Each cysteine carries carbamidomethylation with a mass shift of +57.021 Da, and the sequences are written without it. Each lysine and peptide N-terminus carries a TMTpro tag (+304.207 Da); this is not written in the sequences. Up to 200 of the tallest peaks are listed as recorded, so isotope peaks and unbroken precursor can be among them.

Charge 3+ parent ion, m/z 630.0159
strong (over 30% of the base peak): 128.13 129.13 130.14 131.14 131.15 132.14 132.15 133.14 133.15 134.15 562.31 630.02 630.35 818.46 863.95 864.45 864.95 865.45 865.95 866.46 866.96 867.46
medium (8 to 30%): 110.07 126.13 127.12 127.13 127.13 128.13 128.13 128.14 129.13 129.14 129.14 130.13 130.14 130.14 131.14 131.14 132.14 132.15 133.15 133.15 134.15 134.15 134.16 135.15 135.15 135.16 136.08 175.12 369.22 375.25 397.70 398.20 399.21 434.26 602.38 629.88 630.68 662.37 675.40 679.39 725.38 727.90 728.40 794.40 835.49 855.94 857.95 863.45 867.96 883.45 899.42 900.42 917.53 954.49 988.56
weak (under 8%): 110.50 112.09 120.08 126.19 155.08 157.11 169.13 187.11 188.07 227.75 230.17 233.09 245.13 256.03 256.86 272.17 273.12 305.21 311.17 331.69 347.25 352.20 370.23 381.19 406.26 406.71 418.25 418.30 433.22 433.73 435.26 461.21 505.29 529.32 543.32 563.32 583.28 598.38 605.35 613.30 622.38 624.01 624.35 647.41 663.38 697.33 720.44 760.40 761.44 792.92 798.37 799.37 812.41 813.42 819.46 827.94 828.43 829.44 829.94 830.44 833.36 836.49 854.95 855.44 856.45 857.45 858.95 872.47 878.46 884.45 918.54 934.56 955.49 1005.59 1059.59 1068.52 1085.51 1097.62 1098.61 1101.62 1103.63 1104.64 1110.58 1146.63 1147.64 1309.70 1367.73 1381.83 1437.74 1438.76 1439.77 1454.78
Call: EAGYSAAVGVGPRPPR 99%
Monoisotopic mass: 1887.0287 Da
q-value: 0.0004
Protein's organism: Homo sapiens
Observed mass: 1887.026 Da
Order not fixed by the main ion series: P12-R13
Peaks accounted for: 630.02 parent 3+; 630.35 parent 3+ 13C; 562.31 b3; 134.15 tag reporter; 818.46 y8-NH3; 130.14 tag reporter; 131.15 tag reporter; 129.13 tag reporter; 133.14 tag reporter; 128.13 tag reporter; 132.15 tag reporter; 133.15 tag reporter; 131.14 tag reporter; 132.14 tag reporter; 630.68 parent 3+ 13C2; 126.13 tag reporter; 128.13 tag reporter; 129.14 tag reporter; 132.14 tag reporter; 133.15 tag reporter; 135.16 tag reporter; 662.37 y6-NH3; 130.14 tag reporter; 727.90 y15 2+; 134.15 tag reporter; 130.13 tag reporter; 130.14 tag reporter; 434.26 b1; 135.15 tag reporter; 127.13 tag reporter; 175.12 y1; 136.08 immonium Y; 369.22 y3; 134.15 tag reporter; 127.12 tag reporter; 128.14 tag reporter; 131.14 tag reporter; 128.13 tag reporter; 127.13 tag reporter; 129.13 tag reporter; 132.15 tag reporter; 131.14 tag reporter; 133.15 tag reporter; 135.15 tag reporter; 134.16 tag reporter; 728.40 y15 2+ 13C; 129.14 tag reporter; 954.49 b7; 835.49 y8; 725.38 b4; 988.56 y10-NH3; 917.53 y9-NH3; 794.40 b5-H2O; 679.39 y6; 883.45 b6; 311.17 GVGP internal; 812.41 b5; 563.32 b3 13C; 1146.63 y12-NH3; 1059.59 y11-NH3; 1437.74 y15-NH3; 605.35 y5-NH3; 819.46 y8-NH3 13C; 663.38 y6-NH3 13C; 918.54 y9-NH3 13C; 624.01 parent-H2O 3+; 955.49 b7 13C; 352.20 y3-NH3; 112.09 immonium R-NH3; 305.21 cleaved tag; 1005.59 y10; 934.56 y9; 761.44 y7-NH3; 505.29 b2; 331.69 y6-NH3 2+; 884.45 b6 13C; 624.35 parent-H2O 3+ 13C; 406.26 a1; 760.40 b13 2+; 370.23 y3 13C; 1454.78 y15; 272.17 y2; 1309.70 y13-NH3; 622.38 y5; 1110.58 b9; 857.45 b15 2+; 836.49 y8 13C; 1147.64 y12-NH3 13C; 155.08 GP internal; 418.25 y8 2+; 813.42 b5 13C; 435.26 b1 13C; 157.11 y1-H2O

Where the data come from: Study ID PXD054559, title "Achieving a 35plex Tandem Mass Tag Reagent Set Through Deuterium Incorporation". Derived from Homo sapiens. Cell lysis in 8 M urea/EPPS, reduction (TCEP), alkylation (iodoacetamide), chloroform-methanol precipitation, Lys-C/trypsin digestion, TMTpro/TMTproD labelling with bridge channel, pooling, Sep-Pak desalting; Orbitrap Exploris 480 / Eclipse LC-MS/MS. Recorded for this sample: material: cells. Digestion enzyme: trypsin. Precursors were fragmented using HCD.